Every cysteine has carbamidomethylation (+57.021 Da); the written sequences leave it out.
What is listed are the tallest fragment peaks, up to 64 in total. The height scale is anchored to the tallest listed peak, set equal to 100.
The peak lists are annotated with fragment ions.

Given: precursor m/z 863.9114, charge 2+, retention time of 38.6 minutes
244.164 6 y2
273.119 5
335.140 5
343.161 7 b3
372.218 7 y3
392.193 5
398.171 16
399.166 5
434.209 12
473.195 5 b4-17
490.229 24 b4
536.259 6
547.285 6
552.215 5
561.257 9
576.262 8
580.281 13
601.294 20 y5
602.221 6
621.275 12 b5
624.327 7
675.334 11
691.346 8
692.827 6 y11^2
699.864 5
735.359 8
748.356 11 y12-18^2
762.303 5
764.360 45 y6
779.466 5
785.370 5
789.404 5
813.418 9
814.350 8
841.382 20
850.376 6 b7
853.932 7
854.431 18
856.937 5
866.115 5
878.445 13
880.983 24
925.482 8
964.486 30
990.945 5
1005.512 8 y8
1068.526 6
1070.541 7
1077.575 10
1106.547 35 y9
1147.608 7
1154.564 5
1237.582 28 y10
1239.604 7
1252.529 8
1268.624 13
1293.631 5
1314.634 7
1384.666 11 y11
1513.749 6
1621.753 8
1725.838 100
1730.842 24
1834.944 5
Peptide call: NVEFMTQIYNDQPK
Confidence: near certain
Other possibilities: n/a
Elemental formula: C76H115N19O25S
Calculated mass: 1725.8032 Da
Backbone bonds with an ion: 9 of 13
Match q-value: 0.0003
Precursor neutral mass: 1725.808 Da
Cleavage: one end was not made by the enzyme
Order taken from the database: N1-E3, N10-D11, P13-K14

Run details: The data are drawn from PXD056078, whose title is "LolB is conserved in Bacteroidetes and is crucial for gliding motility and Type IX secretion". Material from Flavobacterium johnsoniae was analysed. The proteins underwent trypsin digestion. The experiment used timsTOF Pro as its mass spectrometer.